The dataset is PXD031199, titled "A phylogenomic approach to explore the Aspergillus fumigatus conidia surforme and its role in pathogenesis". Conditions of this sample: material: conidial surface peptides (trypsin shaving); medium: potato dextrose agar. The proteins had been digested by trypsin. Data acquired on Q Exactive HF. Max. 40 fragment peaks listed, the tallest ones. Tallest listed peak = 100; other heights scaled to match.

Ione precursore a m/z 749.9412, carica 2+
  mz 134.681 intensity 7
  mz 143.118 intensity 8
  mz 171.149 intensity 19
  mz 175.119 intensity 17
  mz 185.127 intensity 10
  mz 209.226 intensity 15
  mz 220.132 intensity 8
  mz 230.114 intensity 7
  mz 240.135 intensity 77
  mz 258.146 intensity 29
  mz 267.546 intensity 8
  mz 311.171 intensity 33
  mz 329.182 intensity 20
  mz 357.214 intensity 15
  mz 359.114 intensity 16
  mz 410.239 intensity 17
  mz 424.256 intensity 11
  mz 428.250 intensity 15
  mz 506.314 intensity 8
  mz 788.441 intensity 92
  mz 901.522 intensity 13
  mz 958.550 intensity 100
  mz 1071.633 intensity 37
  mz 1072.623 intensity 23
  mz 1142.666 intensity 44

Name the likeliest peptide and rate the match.
GTVVAIGLPANAFLR (99%)

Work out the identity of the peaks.
m/z 958.550: y9
m/z 788.441: y7
m/z 240.135: b3-H2O
m/z 1142.666: y11
m/z 1071.633: y10
m/z 258.146: b3
m/z 410.239: b5-H2O
m/z 175.119: y1
m/z 428.250: b5
m/z 357.214: b4
m/z 901.522: y8
m/z 185.127: AI internal
m/z 506.314: y4

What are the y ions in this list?
y1, y4, y7, y8, y9, y10 and y11.

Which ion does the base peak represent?
m/z 958.550, ion y9, the last 9 residues (GLPANAFLR), charge 1+.

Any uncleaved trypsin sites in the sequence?
Zero missed sites.

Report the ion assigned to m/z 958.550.
The peak at m/z 958.550 is the ion y9, which here means the last 9 residues (GLPANAFLR), charge 1+.